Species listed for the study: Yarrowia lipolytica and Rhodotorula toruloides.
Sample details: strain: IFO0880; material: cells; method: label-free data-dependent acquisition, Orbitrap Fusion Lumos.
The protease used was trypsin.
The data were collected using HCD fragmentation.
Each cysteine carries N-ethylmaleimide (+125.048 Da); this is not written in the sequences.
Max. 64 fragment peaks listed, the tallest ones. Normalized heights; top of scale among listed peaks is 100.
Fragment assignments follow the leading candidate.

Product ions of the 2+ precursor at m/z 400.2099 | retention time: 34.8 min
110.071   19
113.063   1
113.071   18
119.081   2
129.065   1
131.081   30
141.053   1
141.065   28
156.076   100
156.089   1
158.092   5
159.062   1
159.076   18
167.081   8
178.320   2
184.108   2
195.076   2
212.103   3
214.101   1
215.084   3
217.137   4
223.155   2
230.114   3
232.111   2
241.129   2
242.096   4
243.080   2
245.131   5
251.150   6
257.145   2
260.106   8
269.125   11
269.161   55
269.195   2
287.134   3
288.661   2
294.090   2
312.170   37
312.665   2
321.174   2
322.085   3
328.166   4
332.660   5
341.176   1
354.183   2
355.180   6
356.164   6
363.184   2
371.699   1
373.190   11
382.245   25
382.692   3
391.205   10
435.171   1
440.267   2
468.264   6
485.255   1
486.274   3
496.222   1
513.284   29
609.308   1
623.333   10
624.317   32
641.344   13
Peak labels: y1+ at 156.076, y2+ at 269.161, y3+ at 382.245, y4+ at 513.284, y4++ at 257.145, y5+ at 641.344, y5++ at 321.174, y6++ at 371.699, b2+ at 159.076, b3+ at 287.134, y2-H2O+ at 251.150, y5-NH3+ at 624.317, y5-NH3++ at 312.665, y6-NH3++ at 363.184, b2-H2O+ at 141.065, b3-H2O+ at 269.125, a2+ at 131.081, precursor-H2O++ at 391.205, int. TQ-H2O at 212.103, int. MI-CO at 217.137, int. TQ at 230.114, int. QM-CO at 232.111, int. MI at 245.131, int. QM at 260.106, int. QMI at 373.190, int. QMIL at 486.274, immonium H at 110.071
Suggested sequence: GTQMILH
How sure: confident
Modified residues: none
Elemental formula: C34H58N10O10S
Monoisotopic mass: 798.4058 Da
Share of listed intensity explained: 74%
Backbone bonds with an ion: 6 of 6
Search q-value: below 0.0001
Observed mass: 798.405 Da
Cleavage: one end was not made by the enzyme